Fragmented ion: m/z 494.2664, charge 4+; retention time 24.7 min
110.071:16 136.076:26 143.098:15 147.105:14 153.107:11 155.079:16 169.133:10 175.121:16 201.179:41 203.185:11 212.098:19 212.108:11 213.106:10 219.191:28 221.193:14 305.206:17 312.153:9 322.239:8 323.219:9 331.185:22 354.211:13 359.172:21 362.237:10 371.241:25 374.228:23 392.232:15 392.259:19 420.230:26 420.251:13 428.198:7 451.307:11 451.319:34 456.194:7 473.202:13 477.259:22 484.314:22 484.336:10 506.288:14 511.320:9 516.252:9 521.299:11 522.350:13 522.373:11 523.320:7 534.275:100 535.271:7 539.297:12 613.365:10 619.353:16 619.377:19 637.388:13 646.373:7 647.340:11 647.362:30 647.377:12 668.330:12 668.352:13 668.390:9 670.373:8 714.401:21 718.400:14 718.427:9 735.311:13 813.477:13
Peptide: [iTRAQ8plex]-N[Deamidated]GGIAPGGFNFDAK[iTRAQ8plex] (98%)
Monoisotopic mass: 1973.0468 Da
Precursor error: -5.2 ppm
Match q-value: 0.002
Precursor neutral mass: 1973.036 Da
Assignments: b3 at 534.275, y1 at 451.319, b4 at 647.362, b2 at 477.259, int. PGGF at 359.172, y3-H2O at 619.377, a3 at 506.288, b5 at 718.400, y2 at 522.350, y3 at 637.388

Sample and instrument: Taxonomy: Arachis hypogaea. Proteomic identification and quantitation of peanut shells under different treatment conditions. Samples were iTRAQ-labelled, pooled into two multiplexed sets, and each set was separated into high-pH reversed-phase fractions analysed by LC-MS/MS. Recorded for this sample: run type: fraction series; material: shell; extract: high-pH reversed-phase peptide fraction; itraq channels: mixed treatment conditions. The digestion used trypsin. Which instrument? TripleTOF 5600.